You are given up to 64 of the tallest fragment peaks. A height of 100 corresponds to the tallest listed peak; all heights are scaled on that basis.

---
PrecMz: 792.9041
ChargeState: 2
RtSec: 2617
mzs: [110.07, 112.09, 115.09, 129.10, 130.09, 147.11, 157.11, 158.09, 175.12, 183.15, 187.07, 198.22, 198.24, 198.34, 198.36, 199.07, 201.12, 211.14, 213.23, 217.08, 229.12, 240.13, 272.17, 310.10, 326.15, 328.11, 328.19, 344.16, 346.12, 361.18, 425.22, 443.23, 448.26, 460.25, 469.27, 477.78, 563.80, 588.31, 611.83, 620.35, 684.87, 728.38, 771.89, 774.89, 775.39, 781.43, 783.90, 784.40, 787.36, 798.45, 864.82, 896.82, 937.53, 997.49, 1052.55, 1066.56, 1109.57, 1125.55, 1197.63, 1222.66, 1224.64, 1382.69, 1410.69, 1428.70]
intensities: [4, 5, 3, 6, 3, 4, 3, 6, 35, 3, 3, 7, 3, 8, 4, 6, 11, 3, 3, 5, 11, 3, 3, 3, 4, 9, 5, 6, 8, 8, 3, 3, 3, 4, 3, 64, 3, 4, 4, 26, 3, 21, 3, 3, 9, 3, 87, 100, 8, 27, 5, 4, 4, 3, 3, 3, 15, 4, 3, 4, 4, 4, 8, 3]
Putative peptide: ESELGDRPLQVGER
Probability correct: 99%
Modifications: none; Chemical formula: C65H109N21O25; Calculated monoisotopic mass: 1583.7903 Da; Precursor mass error: +2.1 ppm; Matched intensity: 81%; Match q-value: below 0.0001; Species: Homo sapiens; Precursor neutral mass: 1583.794 Da; Order taken from the database: G5-D6, P8-L9, G12-E13
Peak assignments: 784.40 [parent-NH3 2+], 783.90 [parent-H2O 2+], 477.78 [y8 2+], 175.12 [y1], 798.45 [y7], 620.35 [y11 2+], 728.38 [y13 2+], 1109.57 [y10-NH3], 328.11 [b3-H2O], 346.12 [b3], 361.18 [y3], 1410.69 [b13], 787.36 [b7], 344.16 [y3-NH3], 158.09 [y1-NH3], 199.07 [b2-H2O], 112.09 [imm R-NH3], 217.08 [b2], 1125.55 [b10], 1224.64 [b11], 937.53 [y8-NH3], 1222.66 [y11-NH3], 1382.69 [a13], 460.25 [y4], 588.31 [y5], 611.83 [y11-NH3 2+], 443.23 [y4-NH3], 1052.55 [y9-NH3], 684.87 [y12 2+], 563.80 [y10 2+], 157.11 [y1-H2O], 183.15 [internal PL-CO], 211.14 [internal PL], 781.43 [y7-NH3], 469.27 [y8-NH3 2+], 187.07 [internal GE], 997.49 [b9]

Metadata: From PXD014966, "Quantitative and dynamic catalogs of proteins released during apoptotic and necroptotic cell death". Organism(s): Homo sapiens. Sample conditions: time: 7 h; method: label-free. The proteins had been digested by trypsin. Fragmentation = HCD.